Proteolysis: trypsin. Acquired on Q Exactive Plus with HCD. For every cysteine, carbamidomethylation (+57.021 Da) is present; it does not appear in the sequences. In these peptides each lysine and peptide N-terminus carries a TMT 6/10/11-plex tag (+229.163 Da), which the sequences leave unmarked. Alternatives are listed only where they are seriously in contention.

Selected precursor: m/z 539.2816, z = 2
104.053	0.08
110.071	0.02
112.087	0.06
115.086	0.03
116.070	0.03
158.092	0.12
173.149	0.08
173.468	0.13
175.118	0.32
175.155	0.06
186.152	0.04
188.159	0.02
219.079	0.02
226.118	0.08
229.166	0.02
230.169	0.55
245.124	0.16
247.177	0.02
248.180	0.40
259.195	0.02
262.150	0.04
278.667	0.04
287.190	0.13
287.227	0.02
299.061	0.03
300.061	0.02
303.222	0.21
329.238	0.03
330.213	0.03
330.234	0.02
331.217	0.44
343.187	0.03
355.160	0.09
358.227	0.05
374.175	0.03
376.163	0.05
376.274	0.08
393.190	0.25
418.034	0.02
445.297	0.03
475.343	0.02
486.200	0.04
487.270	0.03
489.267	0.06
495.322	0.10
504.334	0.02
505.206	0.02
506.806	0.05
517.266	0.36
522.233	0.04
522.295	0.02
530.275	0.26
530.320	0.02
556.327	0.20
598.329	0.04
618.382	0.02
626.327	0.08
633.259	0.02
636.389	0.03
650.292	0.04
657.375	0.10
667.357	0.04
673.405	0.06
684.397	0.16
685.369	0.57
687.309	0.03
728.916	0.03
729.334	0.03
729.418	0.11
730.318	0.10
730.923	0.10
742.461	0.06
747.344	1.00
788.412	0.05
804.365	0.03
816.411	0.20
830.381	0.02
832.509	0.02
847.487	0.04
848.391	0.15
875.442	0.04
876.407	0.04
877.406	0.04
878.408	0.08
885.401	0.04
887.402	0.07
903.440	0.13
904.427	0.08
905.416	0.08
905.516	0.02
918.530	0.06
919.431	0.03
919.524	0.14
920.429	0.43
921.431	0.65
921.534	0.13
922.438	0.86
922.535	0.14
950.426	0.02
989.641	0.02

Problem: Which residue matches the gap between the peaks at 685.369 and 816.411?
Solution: The gap is 131.042, which matches methionine (M), residue mass 131.040.

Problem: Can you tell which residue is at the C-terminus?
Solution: Arginine (R).

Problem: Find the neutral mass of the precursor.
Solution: First m/z − 1.00728, then × 2: 1076.549 Da.

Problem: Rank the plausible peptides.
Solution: TPQEMSR
Certainty: very strong

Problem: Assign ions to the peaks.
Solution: 104.053 Imm-M, 112.087 Imm-R-NH3, 158.092 y1-NH3, 175.118 y1, 230.169 whole tag, 245.124 y2-NH3, 262.150 y2, 303.222 a1, 331.217 b1, 355.160 PQE internal, 374.175 y6++, 376.163 y3-NH3, 393.190 y3, 486.200 PQEM internal, 505.206 y4-NH3, 522.233 y4, 530.275 prec-H2O++, 556.327 b3, 633.259 y5-NH3, 650.292 y5, 657.375 a4, 667.357 b4-H2O, 685.369 b4, 729.334 y6-H2O, 730.318 y6-NH3, 747.344 y6, 788.412 a5, 816.411 b5, 875.442 a6, 903.440 b6

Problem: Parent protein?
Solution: Fatty acid synthase subunit alpha (CTHT_0037740, G0S866, Chaetomium thermophilum), residues 1331 to 1337.

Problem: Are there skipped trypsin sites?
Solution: The peptide contains none.

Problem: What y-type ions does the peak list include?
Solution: y1, y2, y3, y4, y5 and y6.